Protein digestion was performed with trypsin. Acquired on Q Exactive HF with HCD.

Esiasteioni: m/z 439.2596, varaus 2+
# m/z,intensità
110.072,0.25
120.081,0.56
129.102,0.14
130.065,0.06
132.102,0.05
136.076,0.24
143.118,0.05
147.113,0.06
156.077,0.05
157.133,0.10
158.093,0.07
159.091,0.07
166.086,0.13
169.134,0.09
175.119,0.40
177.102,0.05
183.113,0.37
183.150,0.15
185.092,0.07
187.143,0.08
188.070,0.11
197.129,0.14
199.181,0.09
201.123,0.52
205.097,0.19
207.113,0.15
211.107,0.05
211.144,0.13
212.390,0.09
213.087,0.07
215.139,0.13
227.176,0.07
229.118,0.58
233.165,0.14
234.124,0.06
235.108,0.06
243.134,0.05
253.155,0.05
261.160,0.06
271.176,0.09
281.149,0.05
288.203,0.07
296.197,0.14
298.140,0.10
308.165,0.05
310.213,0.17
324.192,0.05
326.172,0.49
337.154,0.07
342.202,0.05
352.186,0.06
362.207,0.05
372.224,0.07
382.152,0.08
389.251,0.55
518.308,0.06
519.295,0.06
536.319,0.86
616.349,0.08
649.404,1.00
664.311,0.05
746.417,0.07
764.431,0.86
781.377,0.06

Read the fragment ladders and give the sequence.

The neutral mass of the precursor (m/z 439.2596, 2+) is 876.505 Da.

We read the y series from the C-terminus, starting from water plus a proton (19.018):
y1 175.119: +156.101 = R
y2 288.203: +113.084 = L/I
y3 389.251: +101.048 = T
y4 536.319: +147.068 = F
y5 649.404: +113.085 = L/I
y6 764.431: +115.027 = D
Interval from the last y ion to the full peptide (MH+): 113.08 = L/I

b fragments, read from the N-terminus, starting with one proton (1.007):
b2 229.118: +228.111 = a gap (could be D + L/I, or E + V, or M + P, in either order)
b3 342.202: +113.084 = L/I

The match is the peptide LDLFTIR. Its calculated mass is 876.507 Da. The steps do not tell L from I, so the letters chosen there are not shown by the ladders.

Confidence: near certain
Peak assignments: 120.08 -> immonium F, 158.09 -> y1-NH3, 175.12 -> y1, 187.14 -> TI-CO internal, 197.13 -> TI-H2O internal, 201.12 -> a2, 211.11 -> b2-H2O, 215.14 -> TI internal, 229.12 -> b2, 233.17 -> LF-CO internal, 261.16 -> LF internal, 271.18 -> y2-NH3, 288.20 -> y2, 324.19 -> b3-H2O, 342.20 -> b3, 362.21 -> LFT internal, 372.22 -> y3-NH3, 389.25 -> y3, 518.31 -> y4-H2O, 519.30 -> y4-NH3, 536.32 -> y4, 649.40 -> y5, 746.42 -> y6-H2O, 764.43 -> y6